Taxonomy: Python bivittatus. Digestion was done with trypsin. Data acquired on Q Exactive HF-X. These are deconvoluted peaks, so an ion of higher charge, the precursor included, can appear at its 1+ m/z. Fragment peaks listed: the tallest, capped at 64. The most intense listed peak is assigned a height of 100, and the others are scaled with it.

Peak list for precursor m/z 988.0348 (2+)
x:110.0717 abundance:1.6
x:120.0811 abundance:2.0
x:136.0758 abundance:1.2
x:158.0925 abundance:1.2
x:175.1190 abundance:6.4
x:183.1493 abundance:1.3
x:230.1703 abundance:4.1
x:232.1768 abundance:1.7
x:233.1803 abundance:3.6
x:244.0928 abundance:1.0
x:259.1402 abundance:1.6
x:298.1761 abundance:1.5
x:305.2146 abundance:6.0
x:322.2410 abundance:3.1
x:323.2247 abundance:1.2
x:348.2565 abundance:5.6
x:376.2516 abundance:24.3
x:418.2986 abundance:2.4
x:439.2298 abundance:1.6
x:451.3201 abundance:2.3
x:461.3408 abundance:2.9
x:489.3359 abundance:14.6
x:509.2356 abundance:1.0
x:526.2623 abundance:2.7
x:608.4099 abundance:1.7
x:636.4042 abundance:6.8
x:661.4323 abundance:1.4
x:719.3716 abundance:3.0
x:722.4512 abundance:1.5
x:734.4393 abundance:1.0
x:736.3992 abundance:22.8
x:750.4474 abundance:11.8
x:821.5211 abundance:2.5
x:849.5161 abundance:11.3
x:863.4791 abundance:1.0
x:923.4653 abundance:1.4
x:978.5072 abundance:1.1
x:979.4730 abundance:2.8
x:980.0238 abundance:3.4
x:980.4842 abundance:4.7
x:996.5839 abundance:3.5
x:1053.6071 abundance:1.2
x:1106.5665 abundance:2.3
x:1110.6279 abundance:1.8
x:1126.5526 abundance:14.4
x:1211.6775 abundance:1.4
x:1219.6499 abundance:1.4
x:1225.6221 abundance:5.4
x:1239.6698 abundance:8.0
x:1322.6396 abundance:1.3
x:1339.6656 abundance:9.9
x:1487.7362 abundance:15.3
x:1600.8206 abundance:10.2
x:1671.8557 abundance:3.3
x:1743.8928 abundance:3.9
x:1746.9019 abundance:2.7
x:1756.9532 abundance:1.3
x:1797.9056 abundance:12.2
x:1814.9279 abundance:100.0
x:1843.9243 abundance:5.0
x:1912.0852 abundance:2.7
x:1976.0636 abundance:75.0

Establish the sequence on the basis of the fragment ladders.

The precursor ion at m/z 988.0348 carries charge 2+, so its neutral mass is 1974.055 Da.

y series (read from the C-terminus; start 19.018, water plus a proton):
y1 175.1190: +156.1012 = R
y3 439.2298: +264.1108 = tentatively T + Y, order unknown
y4 526.2623: +87.0325 = S
y6 736.3992: +210.1369 = tentatively L/I + P, order unknown
y(n) 1126.5526: +390.1534 = residues left unassigned
y(n) 1225.6221: +99.0695 = V
y(n) 1339.6656: +114.0435 = N
From the final y ion to the whole peptide (MH+): 635.40 = residues left unassigned

b-ion ladder, read starting at the N-terminus, from a single proton (1.007):
b1 376.2516: +375.2443 = A with the terminal +304.21
b2 489.3359: +113.0843 = L/I
b3 636.4042: +147.0683 = F
b4 750.4474: +114.0432 = N
b5 849.5161: +99.0687 = V
b6 996.5839: +147.0678 = F
b7 1053.6071: +57.0232 = G
b8 1110.6279: +57.0208 = G
b9 1239.6698: +129.0419 = E

Together the steps give (tmtpro)-ALFNVFGGE[gap 210.1369]S[gap 264.1108]R, with each open stretch written as its mass. Each L may be isoleucine.

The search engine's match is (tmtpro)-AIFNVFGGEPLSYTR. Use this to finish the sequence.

- PL: calculated 210.137, observed 210.1369
- YT: calculated 264.111, observed 264.1108
The peptide's calculated mass is 1974.054 Da.

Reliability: near certain, 99%
Fragment annotation:
- imm. F, 120.0811
- imm. Y, 136.0758
- y1-NH3, 158.0925
- y1, 175.1190
- internal GGE, 244.0928
- y2-NH3, 259.1402
- internal PLS, 298.1761
- tag ion, 305.2146
- a1, 348.2565
- b1, 376.2516
- y3, 439.2298
- a2, 461.3408
- b2, 489.3359
- y4-NH3, 509.2356
- y4, 526.2623
- a3, 608.4099
- b3, 636.4042
- y6-NH3, 719.3716
- a4, 722.4512
- y6, 736.3992
- b4, 750.4474
- a5, 821.5211
- b5, 849.5161
- b6, 996.5839
- b7, 1053.6071
- b8, 1110.6279
- y10, 1126.5526
- a9, 1211.6775
- y11, 1225.6221
- b9, 1239.6698
- y12-NH3, 1322.6396
- y12, 1339.6656